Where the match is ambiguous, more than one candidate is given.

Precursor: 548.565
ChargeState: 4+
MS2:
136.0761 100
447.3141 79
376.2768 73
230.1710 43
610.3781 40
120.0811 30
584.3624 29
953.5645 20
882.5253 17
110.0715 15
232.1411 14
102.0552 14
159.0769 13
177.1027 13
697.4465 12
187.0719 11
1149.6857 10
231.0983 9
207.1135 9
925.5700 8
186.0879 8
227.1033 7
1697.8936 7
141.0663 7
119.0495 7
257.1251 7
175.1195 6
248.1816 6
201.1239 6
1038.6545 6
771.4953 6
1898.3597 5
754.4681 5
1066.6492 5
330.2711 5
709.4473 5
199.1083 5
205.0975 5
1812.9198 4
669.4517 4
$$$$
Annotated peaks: 376.2768 y1; 447.3141 y2; 610.3781 y3; 709.4473 y4; 187.0719 b2; 159.0769 a2; 186.0879 internal-GQ; 199.1083 internal-EP-CO; 227.1033 internal-EP; 231.0983 internal-TE; 257.1251 internal-GQA; 584.3624 internal-PEK(tmt); 697.4465 internal-PEK(tmt)L; 754.4681 internal-PEK(tmt)LG; 882.5253 internal-PEK(tmt)LGQ; 102.0552 Imm-E; 136.0761 Imm-Y; 230.1710 cleaved tag
Best hit: GEPEK(tmt)LGQALTEVYAK(tmt)
Match probability: 0.90
Not ruled out: none
Elemental formula: C93[13C]8H165N21[15N]2O30; Theoretical neutral mass: 2190.2302 Da; Intensity explained: 71%; Bonds covered: 5 of 15; Taxon: Homo sapiens; Neutral mass: 2190.231 Da; Order not fixed by the main ion series: G1-E2, P3-E12

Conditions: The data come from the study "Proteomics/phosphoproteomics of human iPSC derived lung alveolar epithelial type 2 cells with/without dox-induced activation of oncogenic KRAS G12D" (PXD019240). The sample was obtained from Homo sapiens. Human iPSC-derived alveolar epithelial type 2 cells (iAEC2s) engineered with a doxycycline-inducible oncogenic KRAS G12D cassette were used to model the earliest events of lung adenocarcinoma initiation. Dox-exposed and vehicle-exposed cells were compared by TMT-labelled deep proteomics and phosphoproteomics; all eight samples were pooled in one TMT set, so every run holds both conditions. The sample: strain: iPSC line with NKX2-1 GFP and SFTPC tdTomato reporters; material: iPSC-derived alveolar epithelial type 2 cells; genotype: doxycycline-inducible KRAS G12D in AAVS1; extract: whole proteome; tmt mix: doxycycline vs vehicle. The enzyme used for digestion was trypsin. Instrument | Q Exactive HF-X. Processing: isotope clusters collapsed and converted to charge 1; other peaks left as measured.